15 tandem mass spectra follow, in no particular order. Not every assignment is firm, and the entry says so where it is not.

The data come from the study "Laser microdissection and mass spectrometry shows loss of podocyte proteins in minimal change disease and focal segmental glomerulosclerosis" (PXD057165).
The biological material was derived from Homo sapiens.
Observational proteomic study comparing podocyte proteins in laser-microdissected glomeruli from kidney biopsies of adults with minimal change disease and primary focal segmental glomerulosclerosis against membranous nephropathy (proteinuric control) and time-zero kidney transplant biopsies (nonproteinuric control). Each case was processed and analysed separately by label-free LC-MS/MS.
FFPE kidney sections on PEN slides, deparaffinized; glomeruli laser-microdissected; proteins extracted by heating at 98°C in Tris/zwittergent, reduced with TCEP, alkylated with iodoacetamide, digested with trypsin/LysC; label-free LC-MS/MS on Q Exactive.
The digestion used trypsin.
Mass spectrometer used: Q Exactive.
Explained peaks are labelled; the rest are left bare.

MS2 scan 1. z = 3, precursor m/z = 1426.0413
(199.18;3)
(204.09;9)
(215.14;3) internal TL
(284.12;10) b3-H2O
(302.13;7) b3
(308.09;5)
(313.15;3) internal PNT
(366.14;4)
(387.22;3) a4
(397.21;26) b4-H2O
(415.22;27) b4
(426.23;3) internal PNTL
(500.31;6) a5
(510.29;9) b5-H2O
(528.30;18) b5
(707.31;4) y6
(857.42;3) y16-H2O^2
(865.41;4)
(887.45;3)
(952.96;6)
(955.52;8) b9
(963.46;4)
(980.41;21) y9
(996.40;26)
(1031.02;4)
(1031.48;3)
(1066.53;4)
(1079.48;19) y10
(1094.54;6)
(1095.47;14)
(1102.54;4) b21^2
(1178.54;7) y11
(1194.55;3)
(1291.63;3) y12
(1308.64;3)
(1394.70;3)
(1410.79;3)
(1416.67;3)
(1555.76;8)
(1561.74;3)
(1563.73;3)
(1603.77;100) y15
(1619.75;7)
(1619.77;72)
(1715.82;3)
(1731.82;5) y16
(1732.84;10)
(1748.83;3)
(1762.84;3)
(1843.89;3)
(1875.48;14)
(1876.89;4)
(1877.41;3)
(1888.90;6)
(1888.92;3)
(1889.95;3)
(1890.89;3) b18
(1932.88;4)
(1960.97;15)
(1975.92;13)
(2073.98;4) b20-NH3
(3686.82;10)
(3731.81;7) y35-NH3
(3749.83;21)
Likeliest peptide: EATLIPSSRPPASDFM[Oxidation]SSSLLIDIQPNTLVVSADQEMSGR - 90%
Order not fixed by the main ion series: E1-T3, P6-R9, P10-S18, S19-L21, I22-I24, P26-T28, S32-D34, Q35-R40

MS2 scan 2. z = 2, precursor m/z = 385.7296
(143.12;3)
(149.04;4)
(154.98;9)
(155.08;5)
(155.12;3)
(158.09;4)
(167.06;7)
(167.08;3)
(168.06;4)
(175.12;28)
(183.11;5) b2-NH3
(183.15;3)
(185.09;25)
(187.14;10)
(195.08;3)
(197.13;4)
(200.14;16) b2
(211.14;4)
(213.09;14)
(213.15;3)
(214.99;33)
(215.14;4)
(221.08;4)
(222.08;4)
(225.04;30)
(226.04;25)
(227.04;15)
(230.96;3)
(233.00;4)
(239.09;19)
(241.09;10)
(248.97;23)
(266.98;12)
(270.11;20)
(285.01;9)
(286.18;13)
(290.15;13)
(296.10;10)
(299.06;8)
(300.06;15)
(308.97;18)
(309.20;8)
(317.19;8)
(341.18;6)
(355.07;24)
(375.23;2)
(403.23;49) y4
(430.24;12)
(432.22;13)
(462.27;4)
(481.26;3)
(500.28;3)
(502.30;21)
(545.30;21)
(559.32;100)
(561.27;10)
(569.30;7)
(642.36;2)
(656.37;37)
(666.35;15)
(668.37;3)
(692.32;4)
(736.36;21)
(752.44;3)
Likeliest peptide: AKPAQGAK - 75%

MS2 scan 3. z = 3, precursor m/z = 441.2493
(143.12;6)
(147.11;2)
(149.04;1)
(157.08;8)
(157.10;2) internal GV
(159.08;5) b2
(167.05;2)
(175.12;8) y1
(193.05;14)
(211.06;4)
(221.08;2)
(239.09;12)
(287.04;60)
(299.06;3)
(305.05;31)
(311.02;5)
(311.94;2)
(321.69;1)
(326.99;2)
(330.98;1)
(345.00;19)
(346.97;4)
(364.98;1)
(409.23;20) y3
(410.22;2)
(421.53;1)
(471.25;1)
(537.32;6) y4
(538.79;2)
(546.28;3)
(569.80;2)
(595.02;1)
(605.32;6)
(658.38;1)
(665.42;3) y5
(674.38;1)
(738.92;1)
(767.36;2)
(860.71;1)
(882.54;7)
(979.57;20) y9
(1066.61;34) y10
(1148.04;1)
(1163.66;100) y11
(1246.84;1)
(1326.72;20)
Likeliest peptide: SAPSTGGVKKPHR - 99%
Order not fixed by the main ion series: S1-A2, T5-V8, P11-H12

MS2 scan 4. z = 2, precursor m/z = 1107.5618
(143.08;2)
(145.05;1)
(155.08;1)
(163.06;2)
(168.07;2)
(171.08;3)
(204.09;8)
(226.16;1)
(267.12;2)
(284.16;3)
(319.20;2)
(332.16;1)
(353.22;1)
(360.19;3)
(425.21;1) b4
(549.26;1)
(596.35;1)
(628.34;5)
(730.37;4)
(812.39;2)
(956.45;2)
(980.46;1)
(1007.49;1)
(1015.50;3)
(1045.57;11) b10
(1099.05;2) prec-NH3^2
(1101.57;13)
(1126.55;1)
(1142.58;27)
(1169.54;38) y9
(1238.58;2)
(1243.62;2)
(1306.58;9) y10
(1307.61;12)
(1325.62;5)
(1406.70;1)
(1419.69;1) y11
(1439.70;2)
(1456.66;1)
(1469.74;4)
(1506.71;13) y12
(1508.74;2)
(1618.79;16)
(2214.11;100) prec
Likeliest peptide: APQQGLLSLHPC[Carbamidomethyl]LYSTLC[Carbamidomethyl]R - 90%
Order not fixed by the main ion series: A1-Q4, G5-L7, P11-R19

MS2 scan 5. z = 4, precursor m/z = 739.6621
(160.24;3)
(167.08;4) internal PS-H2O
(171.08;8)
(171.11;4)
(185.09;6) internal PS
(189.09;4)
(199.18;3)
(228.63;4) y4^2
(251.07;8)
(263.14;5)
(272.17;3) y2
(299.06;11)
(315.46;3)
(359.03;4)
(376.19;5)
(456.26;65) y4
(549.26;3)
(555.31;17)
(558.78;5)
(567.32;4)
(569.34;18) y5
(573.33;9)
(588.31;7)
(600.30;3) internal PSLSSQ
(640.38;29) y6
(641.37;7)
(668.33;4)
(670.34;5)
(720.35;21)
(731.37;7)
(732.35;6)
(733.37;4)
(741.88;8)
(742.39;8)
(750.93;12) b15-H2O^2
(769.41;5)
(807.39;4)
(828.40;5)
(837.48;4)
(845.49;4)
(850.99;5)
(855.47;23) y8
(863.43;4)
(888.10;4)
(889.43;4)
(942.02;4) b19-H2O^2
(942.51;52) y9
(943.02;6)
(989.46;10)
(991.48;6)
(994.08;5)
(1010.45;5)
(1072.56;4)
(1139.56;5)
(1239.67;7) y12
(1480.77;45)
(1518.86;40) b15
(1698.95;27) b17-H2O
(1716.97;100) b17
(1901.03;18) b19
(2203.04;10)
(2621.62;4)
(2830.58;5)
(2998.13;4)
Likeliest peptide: ALRPPHGPPRPGALTPTPSLSSQALPSPR - 90%
Order not fixed by the main ion series: A1-T15, P16-T17, P18-S19, S22-Q23, P26-S27, P28-R29

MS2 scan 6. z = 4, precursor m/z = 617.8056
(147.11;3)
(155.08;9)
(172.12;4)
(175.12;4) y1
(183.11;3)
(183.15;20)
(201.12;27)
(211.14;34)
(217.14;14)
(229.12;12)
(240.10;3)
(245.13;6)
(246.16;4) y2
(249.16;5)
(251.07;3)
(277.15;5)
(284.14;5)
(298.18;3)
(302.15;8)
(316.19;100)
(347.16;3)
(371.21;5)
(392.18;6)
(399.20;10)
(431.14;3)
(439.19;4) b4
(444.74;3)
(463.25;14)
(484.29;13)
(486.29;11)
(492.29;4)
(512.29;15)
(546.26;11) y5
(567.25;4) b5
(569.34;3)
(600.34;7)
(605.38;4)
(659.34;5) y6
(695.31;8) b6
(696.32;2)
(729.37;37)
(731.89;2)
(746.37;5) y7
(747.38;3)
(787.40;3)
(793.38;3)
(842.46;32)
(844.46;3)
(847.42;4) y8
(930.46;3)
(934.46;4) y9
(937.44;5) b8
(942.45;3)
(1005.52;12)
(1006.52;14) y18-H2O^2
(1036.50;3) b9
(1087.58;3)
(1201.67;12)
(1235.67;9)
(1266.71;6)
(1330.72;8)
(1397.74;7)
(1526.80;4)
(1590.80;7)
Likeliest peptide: HETAQQLEVLEQQSTSLGQDAR - 90%
Order not fixed by the main ion series: H1-A4, L7-E8, L10-Q13, G18-D20

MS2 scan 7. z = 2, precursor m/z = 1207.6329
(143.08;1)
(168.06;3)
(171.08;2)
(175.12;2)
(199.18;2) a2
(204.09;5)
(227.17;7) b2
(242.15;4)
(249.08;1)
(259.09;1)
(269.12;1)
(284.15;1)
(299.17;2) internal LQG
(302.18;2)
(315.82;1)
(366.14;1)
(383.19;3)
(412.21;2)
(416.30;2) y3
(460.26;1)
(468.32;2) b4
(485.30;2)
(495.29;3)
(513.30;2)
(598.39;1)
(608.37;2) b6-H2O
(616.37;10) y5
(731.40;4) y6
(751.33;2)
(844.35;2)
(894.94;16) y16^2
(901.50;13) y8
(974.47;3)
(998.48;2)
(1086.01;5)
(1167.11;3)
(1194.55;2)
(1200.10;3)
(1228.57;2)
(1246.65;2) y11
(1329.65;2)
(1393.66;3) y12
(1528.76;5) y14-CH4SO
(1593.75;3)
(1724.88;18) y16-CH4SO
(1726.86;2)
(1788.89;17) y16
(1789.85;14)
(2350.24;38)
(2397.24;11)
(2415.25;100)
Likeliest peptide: ILLQGTPVAQM[Oxidation]TEDAVDAERLK - 90%
Order not fixed by the main ion series: L3-Q4, G5-T6, P7-Q10, T12-D14, A15-V16, A18-E19, R20-K22

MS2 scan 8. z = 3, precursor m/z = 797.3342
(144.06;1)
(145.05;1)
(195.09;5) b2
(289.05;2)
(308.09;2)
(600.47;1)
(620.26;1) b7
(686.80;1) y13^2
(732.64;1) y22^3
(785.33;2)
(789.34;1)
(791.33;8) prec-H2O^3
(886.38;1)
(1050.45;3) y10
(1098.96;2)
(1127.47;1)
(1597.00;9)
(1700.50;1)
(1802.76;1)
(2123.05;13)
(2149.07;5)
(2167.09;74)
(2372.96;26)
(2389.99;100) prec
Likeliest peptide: HGSGSGHSSSHGQHGSGSSYSYSR - 60%

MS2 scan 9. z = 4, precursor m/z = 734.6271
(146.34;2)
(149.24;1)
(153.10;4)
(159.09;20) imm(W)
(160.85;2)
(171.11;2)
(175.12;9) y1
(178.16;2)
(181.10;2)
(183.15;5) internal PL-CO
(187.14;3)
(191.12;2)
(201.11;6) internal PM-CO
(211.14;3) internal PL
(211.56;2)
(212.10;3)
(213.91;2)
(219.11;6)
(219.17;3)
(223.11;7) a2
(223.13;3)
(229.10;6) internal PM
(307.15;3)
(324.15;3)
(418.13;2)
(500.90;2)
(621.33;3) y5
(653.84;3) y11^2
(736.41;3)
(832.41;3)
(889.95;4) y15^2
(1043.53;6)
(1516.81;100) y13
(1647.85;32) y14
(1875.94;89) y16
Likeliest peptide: SYWLASAAPLPMMPLSEEAIRPYVSR - 90%
Order not fixed by the main ion series: S1-L10, P14-L15, S16-R21, P22-S25

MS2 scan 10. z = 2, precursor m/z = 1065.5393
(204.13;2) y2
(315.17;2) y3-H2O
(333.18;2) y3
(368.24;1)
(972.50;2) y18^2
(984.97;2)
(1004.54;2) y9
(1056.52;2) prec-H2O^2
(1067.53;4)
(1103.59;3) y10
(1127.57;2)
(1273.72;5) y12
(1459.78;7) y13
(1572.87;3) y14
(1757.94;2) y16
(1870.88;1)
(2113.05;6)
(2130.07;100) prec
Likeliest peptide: GEGEGQIWGLVEKETAIEGK - 90%
Order not fixed by the main ion series: G1-E2, G3-E4, G5-Q6, G9-L10, E12-I17, G19-K20

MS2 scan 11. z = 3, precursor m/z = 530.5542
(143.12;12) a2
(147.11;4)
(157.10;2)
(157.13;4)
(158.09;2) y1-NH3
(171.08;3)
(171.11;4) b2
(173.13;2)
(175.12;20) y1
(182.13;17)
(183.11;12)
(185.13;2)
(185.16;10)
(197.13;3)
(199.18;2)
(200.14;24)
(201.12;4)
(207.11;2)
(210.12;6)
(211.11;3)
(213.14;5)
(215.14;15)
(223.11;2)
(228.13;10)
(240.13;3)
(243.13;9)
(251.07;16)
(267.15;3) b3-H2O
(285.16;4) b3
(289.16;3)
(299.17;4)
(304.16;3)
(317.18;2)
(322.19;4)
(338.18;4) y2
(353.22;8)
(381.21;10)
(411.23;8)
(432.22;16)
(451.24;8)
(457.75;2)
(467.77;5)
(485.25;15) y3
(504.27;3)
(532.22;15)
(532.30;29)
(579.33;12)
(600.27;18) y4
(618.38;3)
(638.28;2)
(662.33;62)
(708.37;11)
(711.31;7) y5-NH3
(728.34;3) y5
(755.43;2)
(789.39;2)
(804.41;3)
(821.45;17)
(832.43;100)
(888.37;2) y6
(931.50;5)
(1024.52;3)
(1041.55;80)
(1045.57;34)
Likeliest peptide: GLNC[Carbamidomethyl]EQC[Carbamidomethyl]QDFYR - 90%
Order not fixed by the main ion series: G1-L2, C4-Q6

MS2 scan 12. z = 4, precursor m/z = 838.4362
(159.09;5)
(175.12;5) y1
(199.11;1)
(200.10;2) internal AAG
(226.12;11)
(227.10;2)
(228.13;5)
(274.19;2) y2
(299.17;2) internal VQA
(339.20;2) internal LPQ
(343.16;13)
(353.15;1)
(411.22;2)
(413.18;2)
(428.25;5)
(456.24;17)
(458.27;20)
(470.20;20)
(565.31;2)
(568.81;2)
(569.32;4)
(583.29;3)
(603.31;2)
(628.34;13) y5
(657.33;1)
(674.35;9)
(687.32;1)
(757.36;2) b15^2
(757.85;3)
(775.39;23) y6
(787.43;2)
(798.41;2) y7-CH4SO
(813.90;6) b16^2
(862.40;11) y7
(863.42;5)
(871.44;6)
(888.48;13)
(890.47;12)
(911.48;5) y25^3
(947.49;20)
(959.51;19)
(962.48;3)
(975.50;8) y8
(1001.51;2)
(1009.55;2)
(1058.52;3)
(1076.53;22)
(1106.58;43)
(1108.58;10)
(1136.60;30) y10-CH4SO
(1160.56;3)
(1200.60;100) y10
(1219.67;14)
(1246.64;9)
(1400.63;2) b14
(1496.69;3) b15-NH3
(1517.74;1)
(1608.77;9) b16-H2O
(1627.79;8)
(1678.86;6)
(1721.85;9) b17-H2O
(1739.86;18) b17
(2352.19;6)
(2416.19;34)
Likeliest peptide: C[Carbamidomethyl]TATNAAGTTQSHVLLLVQALPQISM[Oxidation]PQEVR - 90%
Order not fixed by the main ion series: C1-A6, A7-V14, V18-L21, P22-Q23, P27-E29

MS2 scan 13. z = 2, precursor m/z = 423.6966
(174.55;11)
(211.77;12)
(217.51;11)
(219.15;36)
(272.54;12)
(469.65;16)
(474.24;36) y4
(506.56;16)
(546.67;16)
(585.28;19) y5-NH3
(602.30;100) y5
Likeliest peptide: M[Oxidation]PQNQGR - 90%
Order not fixed by the main ion series: M1-P2, N4-R7

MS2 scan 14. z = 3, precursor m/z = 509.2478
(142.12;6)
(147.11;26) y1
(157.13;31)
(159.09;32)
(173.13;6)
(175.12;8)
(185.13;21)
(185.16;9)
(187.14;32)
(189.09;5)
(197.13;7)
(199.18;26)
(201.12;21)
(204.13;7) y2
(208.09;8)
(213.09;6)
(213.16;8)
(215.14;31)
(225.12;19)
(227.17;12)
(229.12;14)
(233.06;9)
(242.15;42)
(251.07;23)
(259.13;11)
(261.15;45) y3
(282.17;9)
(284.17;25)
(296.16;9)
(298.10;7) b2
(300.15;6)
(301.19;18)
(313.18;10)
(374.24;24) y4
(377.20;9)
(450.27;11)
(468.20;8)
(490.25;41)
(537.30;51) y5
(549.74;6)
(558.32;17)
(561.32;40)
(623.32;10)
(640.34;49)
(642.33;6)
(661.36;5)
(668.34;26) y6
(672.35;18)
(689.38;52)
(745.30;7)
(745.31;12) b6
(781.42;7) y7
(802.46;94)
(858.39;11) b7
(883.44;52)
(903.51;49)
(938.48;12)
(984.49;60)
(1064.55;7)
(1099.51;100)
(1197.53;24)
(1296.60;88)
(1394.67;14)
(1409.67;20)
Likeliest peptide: C[Carbamidomethyl]HKGFDLMYIGGK - 90%
Order not fixed by the main ion series: C1-H2, K3-D6

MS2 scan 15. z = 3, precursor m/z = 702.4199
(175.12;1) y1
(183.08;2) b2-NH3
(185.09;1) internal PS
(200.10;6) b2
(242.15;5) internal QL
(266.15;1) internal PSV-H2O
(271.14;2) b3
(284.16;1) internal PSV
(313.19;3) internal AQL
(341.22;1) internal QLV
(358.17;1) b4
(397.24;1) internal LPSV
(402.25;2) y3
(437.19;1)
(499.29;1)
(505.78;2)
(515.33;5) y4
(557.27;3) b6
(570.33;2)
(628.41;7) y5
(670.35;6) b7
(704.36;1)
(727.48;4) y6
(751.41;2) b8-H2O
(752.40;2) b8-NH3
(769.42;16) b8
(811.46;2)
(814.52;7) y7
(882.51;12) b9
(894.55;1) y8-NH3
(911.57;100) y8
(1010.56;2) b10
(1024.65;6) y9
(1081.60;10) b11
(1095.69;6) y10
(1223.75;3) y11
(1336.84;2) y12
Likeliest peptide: AQASAQLVIQALPSVLINIR - 99%
Order not fixed by the main ion series: A1-Q2, A5-Q6, N18-I19